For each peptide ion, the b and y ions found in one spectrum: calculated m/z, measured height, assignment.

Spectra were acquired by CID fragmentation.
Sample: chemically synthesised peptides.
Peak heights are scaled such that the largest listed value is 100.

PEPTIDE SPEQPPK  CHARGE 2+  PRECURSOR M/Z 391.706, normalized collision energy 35
695.372 : 3 [y6]
636.299 : 3 [b6]
598.320 : 31 [y5]
539.246 : 3 [b5]
469.277 : 14 [y4]
442.193 : 16 [b4]
348.190 : 100 [y6(2+)]
341.218 : 39 [y3]
314.135 : 8 [b3]
299.663 : 2 [y5(2+)]
244.166 : 6 [y2]
185.092 : 13 [b2]
147.113 : 5 [y1]

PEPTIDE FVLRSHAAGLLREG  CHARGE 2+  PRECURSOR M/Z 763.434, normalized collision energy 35
1166.639 : 11 [y11]
1165.684 : 16 [b11]
1052.600 : 16 [b10]
1010.538 : 68 [y10]
939.516 : 11 [b9]
923.506 : 32 [y9]
882.494 : 21 [b8]
811.457 : 21 [b7]
786.447 : 42 [y8]
740.420 : 47 [b6]
725.917 : 89 [b13(2+)]
715.410 : 47 [y7]
689.899 : 100 [y13(2+)]
661.396 : 68 [b12(2+)]
644.373 : 32 [y6]
640.365 : 16 [y12(2+)]
603.361 : 37 [b5]
587.351 : 16 [y5]
583.346 : 16 [b11(2+)]
526.804 : 37 [b10(2+)]
516.329 : 32 [b4]
474.267 : 11 [y4]
470.262 : 37 [b9(2+)]
462.257 : 11 [y9(2+)]
441.751 : 11 [b8(2+)]
393.727 : 11 [y8(2+)]
361.183 : 11 [y3]
247.144 : 5 [b2]

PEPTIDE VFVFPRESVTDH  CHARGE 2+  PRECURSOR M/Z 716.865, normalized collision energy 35
1333.654 : 1 [y11]
1277.652 : 100 [b11]
1186.585 : 28 [y10]
1162.625 : 25 [b10]
1087.517 : 43 [y9]
1061.578 : 34 [b9]
962.509 : 8 [b8]
940.448 : 85 [y8]
875.477 : 13 [b7]
843.396 : 5 [y7]
746.435 : 4 [b6]
687.294 : 5 [y6]
667.330 : 25 [y11(2+)]
639.330 : 2 [b11(2+)]
593.796 : 75 [y10(2+)]
558.252 : 10 [y5]
544.262 : 56 [y9(2+)]
493.281 : 3 [b4]
471.220 : 22 [y4]
372.151 : 16 [y3]
346.213 : 25 [b3]
271.104 : 12 [y2]
247.144 : 33 [b2]

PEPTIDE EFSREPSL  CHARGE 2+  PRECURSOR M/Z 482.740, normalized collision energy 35
833.379 : 7 [b7]
746.347 : 2 [b6]
688.362 : 34 [y6]
649.294 : 12 [b5]
601.330 : 12 [y5]
520.251 : 3 [b4]
445.229 : 26 [y4]
418.219 : 5 [y7(2+)]
417.193 : 42 [b7(2+)]
373.677 : 4 [b6(2+)]
364.150 : 22 [b3]
344.685 : 9 [y6(2+)]
316.187 : 100 [y3]
277.118 : 10 [b2]
219.134 : 16 [y2]

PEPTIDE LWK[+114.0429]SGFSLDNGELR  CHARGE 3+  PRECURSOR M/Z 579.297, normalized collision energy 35
1033.547 : 3 [b8]
920.462 : 7 [b7]
903.453 : 7 [y8]
833.430 : 10 [b6]
816.421 : 9 [y7]
811.900 : 15 [y13(2+)]
781.386 : 3 [b13(2+)]
724.844 : 2 [b12(2+)]
718.860 : 100 [y12(2+)]
703.337 : 55 [y6]
686.362 : 10 [b5]
660.323 : 1 [b11(2+)]
631.812 : 8 [b10(2+)]
629.341 : 4 [b4]
597.791 : 11 [y11(2+)]
588.310 : 25 [y5]
554.275 : 9 [y10(2+)]
542.309 : 13 [b3]
525.764 : 5 [y9(2+)]
517.277 : 19 [b8(2+)]
474.267 : 19 [y4]
460.735 : 6 [b7(2+)]
452.230 : 13 [y8(2+)]
417.246 : 8 [y3]
408.714 : 9 [y7(2+)]
352.172 : 3 [y6(2+)]
343.685 : 2 [b5(2+)]
300.171 : 21 [b2]
294.659 : 2 [y5(2+)]
288.203 : 8 [y2]
175.119 : 1 [y1]

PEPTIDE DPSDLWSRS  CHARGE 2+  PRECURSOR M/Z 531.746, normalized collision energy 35
957.442 : 6 [b8]
850.405 : 21 [y7]
801.341 : 7 [b7]
763.373 : 24 [y6]
714.309 : 27 [b6]
648.346 : 33 [y5]
535.262 : 5 [y4]
479.225 : 100 [b8(2+)]
474.233 : 24 [y8(2+)]
425.706 : 9 [y7(2+)]
415.146 : 28 [b4]
349.183 : 46 [y3]
324.677 : 2 [y5(2+)]
300.119 : 15 [b3]
262.151 : 8 [y2]
213.087 : 10 [b2]

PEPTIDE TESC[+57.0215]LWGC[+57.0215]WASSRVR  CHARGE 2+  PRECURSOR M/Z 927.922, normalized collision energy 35
1680.726 : 6 [b14]
1581.657 : 5 [b13]
1264.600 : 2 [y10]
1078.521 : 6 [y9]
1021.500 : 2 [y8]
994.376 : 1 [b8]
877.398 : 5 [y14(2+)]
861.469 : 5 [y7]
840.867 : 2 [b14(2+)]
834.345 : 3 [b7]
812.877 : 100 [y13(2+)]
791.332 : 1 [b13(2+)]
777.324 : 2 [b6]
769.361 : 5 [y12(2+)]
689.346 : 5 [y11(2+)]
675.390 : 3 [y6]
632.804 : 7 [y10(2+)]
604.353 : 4 [y5]
591.244 : 2 [b5]
539.764 : 2 [y9(2+)]
517.320 : 2 [y4]
478.160 : 1 [b4]
318.130 : 1 [b3]
274.187 : 1 [y2]

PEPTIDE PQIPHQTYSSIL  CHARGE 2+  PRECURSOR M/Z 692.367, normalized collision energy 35
1252.632 : 1 [b11]
1158.615 : 9 [y10]
1139.548 : 13 [b10]
1052.516 : 9 [b9]
1045.531 : 39 [y9]
965.484 : 21 [b8]
948.479 : 6 [y8]
811.420 : 7 [y7]
802.421 : 13 [b7]
701.373 : 14 [b6]
683.361 : 100 [y6]
643.841 : 7 [y11(2+)]
626.820 : 68 [b11(2+)]
582.313 : 4 [y5]
579.811 : 4 [y10(2+)]
573.314 : 18 [b5]
570.278 : 53 [b10(2+)]
526.762 : 14 [b9(2+)]
483.246 : 9 [b8(2+)]
474.743 : 11 [y8(2+)]
436.255 : 1 [b4]
419.250 : 6 [y4]
401.714 : 9 [b7(2+)]
351.190 : 2 [b6(2+)]
339.203 : 39 [b3]
332.218 : 3 [y3]
245.186 : 5 [y2]
226.119 : 26 [b2]

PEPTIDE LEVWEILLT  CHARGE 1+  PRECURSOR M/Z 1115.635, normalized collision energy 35
996.576 : 100 [b8]
883.492 : 54 [b7]
770.408 : 19 [b6]
657.324 : 4 [b5]
528.282 : 2 [b4]

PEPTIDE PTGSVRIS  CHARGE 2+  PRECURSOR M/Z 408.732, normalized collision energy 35
719.405 : 33 [y7]
711.415 : 3 [b7]
618.357 : 100 [y6]
598.331 : 2 [b6]
561.336 : 7 [y5]
474.303 : 7 [y4]
375.235 : 5 [y3]
360.206 : 4 [y7(2+)]
356.211 : 17 [b7(2+)]
343.161 : 7 [b4]
299.669 : 4 [b6(2+)]
256.129 : 2 [b3]
237.655 : 3 [y4(2+)]
219.134 : 1 [y2]
199.108 : 26 [b2]

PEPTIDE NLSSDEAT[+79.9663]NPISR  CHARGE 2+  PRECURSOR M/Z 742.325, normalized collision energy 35
1309.531 : 3 [b12]
1256.516 : 31 [y11]
1222.499 : 6 [b11]
1169.483 : 24 [y10]
1109.415 : 1 [b10]
1082.451 : 13 [y9]
1012.362 : 17 [b9]
967.424 : 7 [y8]
898.319 : 4 [b8]
838.382 : 18 [y7]
767.345 : 16 [y6]
717.305 : 9 [b7]
685.303 : 9 [y12(2+)]
646.268 : 9 [b6]
628.761 : 24 [y11(2+)]
586.331 : 26 [y5]
585.245 : 1 [y10(2+)]
541.729 : 2 [y9(2+)]
517.225 : 7 [b5]
484.216 : 2 [y8(2+)]
472.288 : 100 [y4]
402.198 : 1 [b4]
384.176 : 3 [y6(2+)]
375.235 : 2 [y3]
315.166 : 6 [b3]
262.151 : 13 [y2]
228.134 : 12 [b2]